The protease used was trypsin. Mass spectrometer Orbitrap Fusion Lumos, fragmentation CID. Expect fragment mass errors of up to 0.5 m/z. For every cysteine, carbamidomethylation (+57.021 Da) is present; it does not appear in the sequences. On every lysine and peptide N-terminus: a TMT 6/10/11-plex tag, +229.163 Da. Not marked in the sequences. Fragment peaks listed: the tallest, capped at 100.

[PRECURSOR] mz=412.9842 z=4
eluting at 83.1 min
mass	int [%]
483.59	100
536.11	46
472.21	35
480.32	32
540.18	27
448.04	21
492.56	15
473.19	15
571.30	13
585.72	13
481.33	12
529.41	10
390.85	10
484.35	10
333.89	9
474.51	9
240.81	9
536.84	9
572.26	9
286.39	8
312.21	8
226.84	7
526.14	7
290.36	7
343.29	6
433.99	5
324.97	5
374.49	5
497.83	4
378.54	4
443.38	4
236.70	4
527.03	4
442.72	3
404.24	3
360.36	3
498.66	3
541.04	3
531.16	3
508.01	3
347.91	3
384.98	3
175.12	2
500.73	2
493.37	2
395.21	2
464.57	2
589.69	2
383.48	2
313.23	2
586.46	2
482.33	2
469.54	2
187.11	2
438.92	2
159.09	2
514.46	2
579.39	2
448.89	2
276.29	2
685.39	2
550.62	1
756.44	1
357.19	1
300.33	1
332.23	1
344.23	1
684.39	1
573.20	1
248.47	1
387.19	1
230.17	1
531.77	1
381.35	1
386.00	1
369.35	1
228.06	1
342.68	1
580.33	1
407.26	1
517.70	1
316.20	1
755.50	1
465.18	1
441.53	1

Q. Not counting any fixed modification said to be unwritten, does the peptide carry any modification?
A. Modifications to report: none.

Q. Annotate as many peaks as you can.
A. y1 175.12, y2 312.21, y3 472.21, y4 571.30, y4++ 286.39, y7++ 442.72, y9++ 536.11, y10++ 585.72, y10+++ 390.85, b1 343.29, b2 480.32, b2++ 240.81, b4++ 333.89, b6++ 448.04, b7++ 483.59, b8++ 540.18, b7-H2O++ 474.51, y8++ or b11+++ 492.56, y3 isotope 473.19, b2 isotope 481.33

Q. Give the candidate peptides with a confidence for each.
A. LHVSVEALVCHR
Reliability: secure, 99%

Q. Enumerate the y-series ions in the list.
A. y1, y2, y3, y4, y7, y9 and y10.

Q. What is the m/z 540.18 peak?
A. The ion at m/z 540.18 is b8++, corresponding to the first 8 residues (LHVSVEAL), charge 2+.

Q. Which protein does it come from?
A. Sorting nexin-2 (SNX2, O60749), residues 323 to 334.